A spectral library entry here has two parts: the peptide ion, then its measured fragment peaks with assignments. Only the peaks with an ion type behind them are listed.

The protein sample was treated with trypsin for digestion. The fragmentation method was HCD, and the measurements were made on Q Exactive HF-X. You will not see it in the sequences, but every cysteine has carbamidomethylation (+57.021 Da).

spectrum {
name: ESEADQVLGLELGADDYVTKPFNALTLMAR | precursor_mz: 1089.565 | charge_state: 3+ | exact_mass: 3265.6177
  1395.687 [8] "b(14)-NH3"
  1362.777 [18] "y(12)"
  1304.718 [23] "y(24)^2 13C"
  1304.206 [11] "y(24)^2"
  1261.727 [10] "y(11)"
  1255.182 [100] "y(23)^2 13C"
  1254.685 [53] "y(23)^2"
  1198.146 [62] "y(22)^2"
  1169.608 [12] "y(21)^2"
  1133.629 [74] "y(10)"
  1113.586 [38] "y(20)^2 13C"
  1113.089 [20] "y(20)^2"
  1104.569 [10] "y(20)-NH3^2"
  1048.561 [20] "y(19)^2"
  992.525 [32] "y(18)^2 13C"
  992.021 [20] "y(18)^2"
  872.415 [11] "b(8)"
  870.471 [8] "y(15)^2"
  759.328 [23] "b(7)"
  741.311 [29] "b(7)-H2O"
  660.255 [13] "b(6)"
  642.245 [19] "b(6)-H2O"
  532.199 [10] "b(5)"
  514.184 [24] "b(5)-H2O"
  399.159 [15] "b(4)-H2O"
  346.130 [12] "b(3)"
  343.165 [8] "internal DQV"
  328.118 [23] "b(3)-H2O"
  315.136 [10] "internal ADQ"
  199.075 [10] "b(2)-H2O"
  175.122 [11] "y(1)"
  136.078 [27] "immonium Y"
  102.057 [9] "a(1)"
}
Confidence: near certain